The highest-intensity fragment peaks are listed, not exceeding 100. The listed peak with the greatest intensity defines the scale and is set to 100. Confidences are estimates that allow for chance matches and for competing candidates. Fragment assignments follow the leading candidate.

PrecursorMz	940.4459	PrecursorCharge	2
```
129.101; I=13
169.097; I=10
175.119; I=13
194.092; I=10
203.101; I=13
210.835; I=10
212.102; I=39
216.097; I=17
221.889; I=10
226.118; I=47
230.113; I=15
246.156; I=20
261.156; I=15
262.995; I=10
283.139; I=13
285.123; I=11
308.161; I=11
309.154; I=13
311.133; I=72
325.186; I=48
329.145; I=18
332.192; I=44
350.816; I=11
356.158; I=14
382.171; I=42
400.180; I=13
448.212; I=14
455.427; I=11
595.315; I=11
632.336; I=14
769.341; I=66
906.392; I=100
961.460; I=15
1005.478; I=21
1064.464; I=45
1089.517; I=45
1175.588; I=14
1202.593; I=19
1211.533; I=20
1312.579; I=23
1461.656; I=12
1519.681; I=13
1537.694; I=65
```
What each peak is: 175.119 = y1, 906.392 = y8, 1064.464 = y10, 1211.533 = y11, 1312.579 = y12, 1537.694 = y14, 769.341 = y14^2+, 230.113 = b2, 1519.681 = y14-H2O, 212.102 = b2-H2O, 325.186 = b3-H2O, 216.097 = int(GTG), 226.118 = int(PQ)
Assignment: QTIPQTFGTPGTGC(+57.02)QMR (good, 90%)
Chemical formula: C78H126N24O26S2
Calculated mass: 1878.8717 Da
Precursor mass error: +3.0 ppm
Share of listed intensity explained: 48%
Cleavages seen: 7 of 16
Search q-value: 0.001
Source protein: MAM domain-containing protein (TRIADDRAFT_64188, B3S5U0)
Location: 1738-1754
Observed mass: 1878.877 Da

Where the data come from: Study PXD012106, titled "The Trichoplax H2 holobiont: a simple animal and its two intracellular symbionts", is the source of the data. The sample was taken from Trichoplax sp. H2. Sample details: material: whole animals. The digesting enzyme was trypsin. Spectra were recorded on Q Exactive using HCD fragmentation.